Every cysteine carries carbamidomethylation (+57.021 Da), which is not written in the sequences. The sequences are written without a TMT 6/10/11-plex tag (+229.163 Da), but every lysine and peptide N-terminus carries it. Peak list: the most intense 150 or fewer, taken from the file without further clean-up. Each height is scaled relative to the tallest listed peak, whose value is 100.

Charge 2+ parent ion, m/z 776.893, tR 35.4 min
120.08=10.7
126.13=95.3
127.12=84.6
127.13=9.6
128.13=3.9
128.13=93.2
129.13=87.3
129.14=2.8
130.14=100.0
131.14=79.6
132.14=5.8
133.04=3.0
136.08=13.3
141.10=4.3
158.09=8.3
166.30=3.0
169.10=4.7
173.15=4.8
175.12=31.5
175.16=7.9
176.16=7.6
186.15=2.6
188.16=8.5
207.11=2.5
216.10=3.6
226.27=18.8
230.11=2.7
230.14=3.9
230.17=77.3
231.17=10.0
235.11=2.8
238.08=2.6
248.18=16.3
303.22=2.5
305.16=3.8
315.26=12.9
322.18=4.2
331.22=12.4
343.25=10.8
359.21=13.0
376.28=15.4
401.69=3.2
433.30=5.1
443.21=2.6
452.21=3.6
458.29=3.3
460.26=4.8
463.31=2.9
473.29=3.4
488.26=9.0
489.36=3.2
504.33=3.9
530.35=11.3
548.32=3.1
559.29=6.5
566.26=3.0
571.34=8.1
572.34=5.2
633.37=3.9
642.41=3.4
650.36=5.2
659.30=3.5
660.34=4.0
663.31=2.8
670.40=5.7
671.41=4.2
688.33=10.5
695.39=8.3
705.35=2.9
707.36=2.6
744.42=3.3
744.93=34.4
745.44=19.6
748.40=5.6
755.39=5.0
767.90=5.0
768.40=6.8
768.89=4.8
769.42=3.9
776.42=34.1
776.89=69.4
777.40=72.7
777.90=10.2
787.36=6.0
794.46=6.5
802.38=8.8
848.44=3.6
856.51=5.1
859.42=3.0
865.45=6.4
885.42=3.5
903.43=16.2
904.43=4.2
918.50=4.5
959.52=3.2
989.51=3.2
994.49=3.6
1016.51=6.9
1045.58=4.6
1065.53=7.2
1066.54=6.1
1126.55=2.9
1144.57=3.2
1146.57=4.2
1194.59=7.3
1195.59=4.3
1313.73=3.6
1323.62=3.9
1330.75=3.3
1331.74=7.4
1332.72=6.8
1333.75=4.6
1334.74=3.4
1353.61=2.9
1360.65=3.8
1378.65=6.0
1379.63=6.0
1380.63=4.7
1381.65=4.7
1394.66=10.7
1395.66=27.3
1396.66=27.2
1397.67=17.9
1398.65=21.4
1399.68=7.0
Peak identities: 175.12 y1, 322.18 y2, 650.36 y5, 865.45 y7, 994.49 y8, 1065.53 y9, 1194.59 y10, 359.21 b1, 488.26 b2, 559.29 b3, 688.33 b4, 802.38 b5, 903.43 b6, 1016.51 b7, 1144.57 b8, 1378.65 b10, 158.09 y1-NH3, 305.16 y2-NH3, 885.42 b6-H2O, 1126.55 b8-H2O, 1360.65 b10-H2O, 331.22 a1, 460.26 a2, 767.90 precursor-H2O^2+, 776.89 precursor^2+, 120.08 imm. F, 230.17 tag ion, 126.13 reporter ion, 127.12 reporter ion, 127.13 reporter ion, 128.13 reporter ion, 128.13 reporter ion, 129.13 reporter ion, 129.14 reporter ion, 130.14 reporter ion, 131.14 reporter ion, 132.14 reporter ion iso1, 231.17 tag ion iso1, 768.40 precursor-H2O^2+ iso1, 777.40 precursor^2+ iso1, 777.90 precursor^2+ iso2, 904.43 b6 iso1, 1066.54 y9 iso1, 1195.59 y10 iso1
Call: EEAENTLQSFR (firm)
Modifications: only the fixed ones
Chemical formula: C63[13C]4H106N17[15N]O24
Calculated monoisotopic mass: 1551.7732 Da
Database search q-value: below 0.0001
Protein's organism: Homo sapiens
Observed mass: 1551.771 Da

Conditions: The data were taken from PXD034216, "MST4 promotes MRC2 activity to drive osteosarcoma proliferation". Species: Homo sapiens. Experimental condition: strain: SaOS-2; material: osteosarcoma cells; tmt mix: MST4 overexpression and empty vector control, three replicates each. The proteins underwent trypsin digestion. Recorded with HCD fragmentation (instrument: Orbitrap Fusion).